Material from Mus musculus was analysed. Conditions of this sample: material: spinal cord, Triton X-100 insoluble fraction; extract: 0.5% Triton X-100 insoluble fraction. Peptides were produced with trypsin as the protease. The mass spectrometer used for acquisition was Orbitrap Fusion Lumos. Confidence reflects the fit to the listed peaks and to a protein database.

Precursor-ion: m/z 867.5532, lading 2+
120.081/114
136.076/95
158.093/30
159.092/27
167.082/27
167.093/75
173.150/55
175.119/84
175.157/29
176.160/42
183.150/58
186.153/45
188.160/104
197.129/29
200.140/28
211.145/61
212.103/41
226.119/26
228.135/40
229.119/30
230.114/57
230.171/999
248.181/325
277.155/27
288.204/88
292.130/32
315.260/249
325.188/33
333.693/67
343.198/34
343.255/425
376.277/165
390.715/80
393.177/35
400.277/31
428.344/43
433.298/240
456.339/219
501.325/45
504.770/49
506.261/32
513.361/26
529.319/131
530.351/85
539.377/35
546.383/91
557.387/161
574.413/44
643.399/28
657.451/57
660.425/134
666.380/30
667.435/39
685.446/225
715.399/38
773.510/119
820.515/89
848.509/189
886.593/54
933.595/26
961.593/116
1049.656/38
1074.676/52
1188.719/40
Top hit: [TMT6plex]-LLTQYILNLGK[TMT6plex], 0.99
Elemental formula: C76[13C]8H142N16[15N]2O20
Calculated mass: 1733.0857 Da
Precursor error: +3.6 ppm
Intensity explained: 70%
Cleavages seen: 10 of 10
Order taken from the database: none
Peak labels:
120.081/114 unassigned
136.076/95 imm(Y)
158.093/30 unassigned
159.092/27 unassigned
167.082/27 unassigned
167.093/75 unassigned
173.150/55 unassigned
175.119/84 unassigned
175.157/29 unassigned
176.160/42 unassigned
183.150/58 unassigned
186.153/45 unassigned
188.160/104 unassigned
197.129/29 unassigned
200.140/28 internal-LN-28
211.145/61 unassigned
212.103/41 internal-TQ-18
226.119/26 unassigned
228.135/40 internal-LN
229.119/30 unassigned
230.114/57 internal-TQ
230.171/999 intact tag
248.181/325 unassigned
277.155/27 internal-YI
288.204/88 unassigned
292.130/32 internal-QY
315.260/249 a1
325.188/33 internal-LTQ-18
333.693/67 unassigned
343.198/34 internal-LTQ
343.255/425 b1
376.277/165 y1
390.715/80 unassigned
393.177/35 internal-TQY
400.277/31 unassigned
428.344/43 a2
433.298/240 y2
456.339/219 b2
501.325/45 unassigned
504.770/49 unassigned
506.261/32 internal-LTQY
513.361/26 unassigned
529.319/131 unassigned
530.351/85 unassigned
539.377/35 b3-18
546.383/91 y3
557.387/161 b3
574.413/44 unassigned
643.399/28 y4-17
657.451/57 a4
660.425/134 y4
666.380/30 unassigned
667.435/39 b4-18
685.446/225 b4
715.399/38 unassigned
773.510/119 y5
820.515/89 a5
848.509/189 b5
886.593/54 y6
933.595/26 a6
961.593/116 b6
1049.656/38 y7
1074.676/52 b7
1188.719/40 b8